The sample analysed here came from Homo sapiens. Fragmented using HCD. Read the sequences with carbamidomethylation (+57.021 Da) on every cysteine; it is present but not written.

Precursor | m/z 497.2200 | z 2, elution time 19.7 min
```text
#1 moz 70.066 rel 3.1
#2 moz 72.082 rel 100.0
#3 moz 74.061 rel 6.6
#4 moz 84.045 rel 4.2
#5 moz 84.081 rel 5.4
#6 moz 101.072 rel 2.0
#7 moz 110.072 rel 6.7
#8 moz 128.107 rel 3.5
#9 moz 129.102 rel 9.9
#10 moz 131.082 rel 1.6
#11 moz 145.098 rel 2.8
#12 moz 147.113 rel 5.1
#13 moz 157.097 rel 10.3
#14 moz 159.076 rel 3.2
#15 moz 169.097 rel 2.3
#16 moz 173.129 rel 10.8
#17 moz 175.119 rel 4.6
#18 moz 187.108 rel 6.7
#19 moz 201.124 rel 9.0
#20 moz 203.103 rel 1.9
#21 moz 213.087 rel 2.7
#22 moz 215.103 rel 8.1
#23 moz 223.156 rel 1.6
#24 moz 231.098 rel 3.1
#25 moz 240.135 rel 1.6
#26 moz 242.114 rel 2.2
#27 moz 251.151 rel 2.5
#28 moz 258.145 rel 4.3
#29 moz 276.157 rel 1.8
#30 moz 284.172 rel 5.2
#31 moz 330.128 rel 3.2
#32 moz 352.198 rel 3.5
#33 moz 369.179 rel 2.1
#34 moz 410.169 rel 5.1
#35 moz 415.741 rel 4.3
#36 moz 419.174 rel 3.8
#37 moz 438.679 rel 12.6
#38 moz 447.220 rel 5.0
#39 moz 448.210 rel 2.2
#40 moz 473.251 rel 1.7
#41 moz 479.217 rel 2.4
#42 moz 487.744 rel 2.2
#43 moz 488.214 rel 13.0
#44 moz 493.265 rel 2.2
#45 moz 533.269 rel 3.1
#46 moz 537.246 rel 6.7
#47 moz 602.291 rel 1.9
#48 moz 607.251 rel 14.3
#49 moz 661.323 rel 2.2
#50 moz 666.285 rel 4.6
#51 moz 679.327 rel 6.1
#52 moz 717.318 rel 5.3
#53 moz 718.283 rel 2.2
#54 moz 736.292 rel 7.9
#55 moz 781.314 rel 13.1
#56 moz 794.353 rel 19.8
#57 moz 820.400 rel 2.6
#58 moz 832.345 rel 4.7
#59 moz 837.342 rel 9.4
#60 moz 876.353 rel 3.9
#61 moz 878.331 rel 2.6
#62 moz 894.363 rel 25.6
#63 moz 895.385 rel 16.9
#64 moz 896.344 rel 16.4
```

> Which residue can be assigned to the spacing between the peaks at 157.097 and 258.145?
Here the gap is 101.048, a match for threonine (T) with its residue mass of 101.048.

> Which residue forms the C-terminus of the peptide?
K (lysine).

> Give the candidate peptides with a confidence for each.
VGTECGNQ[Deamidated]K (prob. 90%); else VGTECGN[Deamidated]QK (prob. 5%)

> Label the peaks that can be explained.
  147.113 y1
  276.157 y2
  447.220 y4
  607.251 y5
  736.292 y6
  837.342 y7
  419.174 y7²⁺
  894.363 y8
  157.097 b2
  258.145 b3
  718.283 b7
  410.169 y7-H2O²⁺
  876.353 y8-H2O
  438.679 y8-H2O²⁺
  240.135 b3-H2O
  369.179 b4-H2O
  129.102 a2
  488.214 p-H2O²⁺
  131.082 internal GT-CO
  159.076 internal GT
  203.103 internal TE-CO
  213.087 internal TE-H2O
  231.098 internal TE
  72.082 Imm-V
  74.061 Imm-T
  84.045 Imm-E-H2O
  84.081 Imm-K-NH3

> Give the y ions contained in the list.
y1, y2, y4, y5, y6, y7 and y8.

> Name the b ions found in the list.
b2, b3 and b7.